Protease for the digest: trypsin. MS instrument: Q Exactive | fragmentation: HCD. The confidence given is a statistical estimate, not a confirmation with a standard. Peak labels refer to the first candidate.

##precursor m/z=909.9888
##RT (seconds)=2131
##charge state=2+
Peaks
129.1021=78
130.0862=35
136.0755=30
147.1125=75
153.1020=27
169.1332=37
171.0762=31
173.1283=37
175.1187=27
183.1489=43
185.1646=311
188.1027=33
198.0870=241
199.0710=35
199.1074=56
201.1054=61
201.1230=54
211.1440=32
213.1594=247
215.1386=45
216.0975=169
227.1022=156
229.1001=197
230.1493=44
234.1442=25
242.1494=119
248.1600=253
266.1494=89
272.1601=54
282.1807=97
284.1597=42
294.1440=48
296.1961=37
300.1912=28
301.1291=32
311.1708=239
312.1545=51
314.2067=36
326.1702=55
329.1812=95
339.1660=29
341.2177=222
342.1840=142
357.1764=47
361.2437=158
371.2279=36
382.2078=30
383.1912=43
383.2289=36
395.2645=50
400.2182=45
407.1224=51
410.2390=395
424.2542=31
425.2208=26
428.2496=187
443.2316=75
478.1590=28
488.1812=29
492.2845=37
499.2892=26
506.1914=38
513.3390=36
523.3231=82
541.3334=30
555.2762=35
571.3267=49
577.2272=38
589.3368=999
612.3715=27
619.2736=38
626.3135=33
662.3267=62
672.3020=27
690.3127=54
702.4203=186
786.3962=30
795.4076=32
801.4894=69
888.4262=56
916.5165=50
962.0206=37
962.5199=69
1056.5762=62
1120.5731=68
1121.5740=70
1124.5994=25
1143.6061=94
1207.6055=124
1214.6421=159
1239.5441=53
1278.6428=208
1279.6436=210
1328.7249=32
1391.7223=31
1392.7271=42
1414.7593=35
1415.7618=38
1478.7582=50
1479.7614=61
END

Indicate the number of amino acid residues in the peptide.
The peptide has 17 residues.

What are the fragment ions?
y(1) +K at 147.1125, y(2) +T at 248.1600, y(3) +I at 361.2437, y(4) +M at 492.2845, y(5) +P at 589.3368, y(6) +L at 702.4203, y(7) +V at 801.4894, y(8) +D at 916.5165, y(10) +GM[+15.9949] at 1120.5731, y(11) +S at 1207.6055, y(12) +A at 1278.6428, y(13) +I at 1391.7223, y(14) +S at 1478.7582, b(2) +VI at 213.1594, b(3) +Q at 341.2177, b(4) +S at 428.2496, b(5) +I at 541.3334, b(6) +A at 612.3715, y(1)-H2O at 129.1021, y(1)-NH3 at 130.0862, y(2)-H2O at 230.1493, y(5)-H2O at 571.3267, y(10)-CH4SO at 1056.5762, y(11)-CH4SO at 1143.6061, y(12)-CH4SO at 1214.6421, y(14)-CH4SO at 1414.7593, b(4)-H2O at 410.2390, b(5)-H2O at 523.3231, a(2) at 185.1646, a(5) at 513.3390, internal SI-CO at 173.1283, internal LP-CO at 183.1489, internal QS-CO at 188.1027, internal QS-H2O at 198.0870, internal PM-CO at 201.1054, internal SI at 201.1230, internal LP at 211.1440, internal IT at 215.1386, internal QS at 216.0975, internal PM at 229.1001, internal IQ at 242.1494, internal SIA at 272.1601, internal IQS-H2O at 311.1708, internal IQS at 329.1812, internal LPM at 342.1840, internal QSIA at 400.2182, internal SGM[+15.9949]D at 407.1224, internal PMIT at 443.2316, y(10) iso1 at 1121.5740, y(12) iso1 at 1279.6436, y(13) iso1 at 1392.7271, y(14)-CH4SO iso1 at 1415.7618, y(14) iso1 at 1479.7614

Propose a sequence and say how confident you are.
1) VIQSIASGM[+15.9949]DVLPMITK: almost certain

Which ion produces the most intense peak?
m/z 589.3368 is labelled y(5), which refers to the last 5 residues (PMITK), charge 1+.